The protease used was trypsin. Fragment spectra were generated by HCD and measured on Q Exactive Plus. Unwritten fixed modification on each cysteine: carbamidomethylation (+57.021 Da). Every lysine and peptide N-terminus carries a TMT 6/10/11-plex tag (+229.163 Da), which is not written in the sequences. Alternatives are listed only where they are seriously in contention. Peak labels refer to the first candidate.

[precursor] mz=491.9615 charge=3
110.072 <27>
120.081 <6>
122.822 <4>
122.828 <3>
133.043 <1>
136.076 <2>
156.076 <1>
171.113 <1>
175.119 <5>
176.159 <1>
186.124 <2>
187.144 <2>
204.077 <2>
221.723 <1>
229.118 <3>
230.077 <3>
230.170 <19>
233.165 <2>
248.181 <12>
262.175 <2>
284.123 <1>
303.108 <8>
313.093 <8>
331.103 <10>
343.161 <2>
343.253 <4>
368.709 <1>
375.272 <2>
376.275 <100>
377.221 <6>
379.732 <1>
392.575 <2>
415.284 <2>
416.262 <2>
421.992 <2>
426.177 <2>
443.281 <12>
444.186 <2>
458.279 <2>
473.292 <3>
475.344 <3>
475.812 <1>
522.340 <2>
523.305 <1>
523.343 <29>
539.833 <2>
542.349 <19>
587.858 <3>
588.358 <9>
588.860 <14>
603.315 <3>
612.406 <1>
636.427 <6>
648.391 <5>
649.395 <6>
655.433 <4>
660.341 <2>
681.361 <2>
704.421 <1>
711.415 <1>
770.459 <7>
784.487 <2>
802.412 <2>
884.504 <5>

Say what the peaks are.
376.275 (y1 +K), 443.281 (b3 +GGV), 542.349 (b4 +V), 655.433 (b5 +L), 770.459 (b6 +D), 884.504 (b7 +N), 473.292 (y2-H2O), 802.412 (y5-NH3), 415.284 (a3), 343.161 (LDN internal), 230.170 (whole tag)

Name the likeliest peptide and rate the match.
GGVVLDNVDK
Probability correct: 0.99
Next best: none

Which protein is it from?
MCE family protein (DQK91_04095, A0A6P1ZND8), residues 223 to 232; it is shared, with other genes numbering 1.

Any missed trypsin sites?
None present.

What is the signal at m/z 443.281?
That peak, m/z 443.281, is b3: the first 3 residues (GGV), charge 1+.

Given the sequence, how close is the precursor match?
The error is +1.5 ppm relative to the theoretical m/z of 491.9608.